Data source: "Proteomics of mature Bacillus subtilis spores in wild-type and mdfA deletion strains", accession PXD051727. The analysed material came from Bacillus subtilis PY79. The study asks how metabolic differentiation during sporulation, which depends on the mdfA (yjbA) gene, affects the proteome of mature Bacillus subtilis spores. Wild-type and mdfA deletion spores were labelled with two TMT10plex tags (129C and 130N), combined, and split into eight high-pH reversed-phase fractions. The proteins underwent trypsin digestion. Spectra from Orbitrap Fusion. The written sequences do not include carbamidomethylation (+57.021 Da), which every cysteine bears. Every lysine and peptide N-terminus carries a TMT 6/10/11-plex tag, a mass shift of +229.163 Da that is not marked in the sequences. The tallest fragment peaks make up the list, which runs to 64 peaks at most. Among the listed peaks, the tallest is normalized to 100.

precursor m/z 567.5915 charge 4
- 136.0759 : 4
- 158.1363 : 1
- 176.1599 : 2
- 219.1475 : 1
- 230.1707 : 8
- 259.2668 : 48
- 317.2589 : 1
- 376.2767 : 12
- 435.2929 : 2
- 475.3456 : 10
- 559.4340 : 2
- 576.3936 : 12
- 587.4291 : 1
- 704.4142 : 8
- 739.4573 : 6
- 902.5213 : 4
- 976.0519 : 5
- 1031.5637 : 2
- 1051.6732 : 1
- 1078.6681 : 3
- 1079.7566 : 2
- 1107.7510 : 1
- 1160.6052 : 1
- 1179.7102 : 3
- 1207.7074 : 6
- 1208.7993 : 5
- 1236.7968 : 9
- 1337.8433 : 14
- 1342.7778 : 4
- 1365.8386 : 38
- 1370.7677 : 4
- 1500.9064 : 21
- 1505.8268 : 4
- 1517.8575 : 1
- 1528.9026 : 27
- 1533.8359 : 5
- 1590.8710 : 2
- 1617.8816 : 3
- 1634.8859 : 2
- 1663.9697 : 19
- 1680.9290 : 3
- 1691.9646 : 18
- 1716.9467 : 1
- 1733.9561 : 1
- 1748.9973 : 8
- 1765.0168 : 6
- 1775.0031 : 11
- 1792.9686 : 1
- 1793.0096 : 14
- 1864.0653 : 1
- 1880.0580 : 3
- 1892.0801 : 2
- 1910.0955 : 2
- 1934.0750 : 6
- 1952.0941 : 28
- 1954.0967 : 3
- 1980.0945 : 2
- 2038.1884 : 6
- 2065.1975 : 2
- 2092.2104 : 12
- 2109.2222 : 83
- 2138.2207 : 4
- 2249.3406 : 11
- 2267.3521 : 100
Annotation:
376.2767	y1
475.3456	y2
576.3936	y3
739.4573	y4
902.5213	y5
1031.5637	y6
1160.6052	y7
1517.8575	y8
1680.9290	y9
587.4291	b1
1107.7510	b3
1236.7968	b4
1365.8386	b5
1528.9026	b6
1691.9646	b7
1793.0096	b8
1892.0801	b9
1775.0031	b8-H2O
559.4340	a1
1079.7566	a3
1208.7993	a4
1337.8433	a5
1500.9064	a6
1663.9697	a7
1765.0168	a8
2267.3521	precursor
136.0759	Y immonium
230.1707	whole tag
Ranking:
- KYKEEYYTVK: confident, 99%
Modifications: only the fixed ones
Theoretical neutral mass: 2266.3384 Da
Share of listed intensity explained: 56%
Bond coverage: 9 of 9
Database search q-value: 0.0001
Protein match: Spore coat protein C (cotC, P07790)
Position in protein: 6-15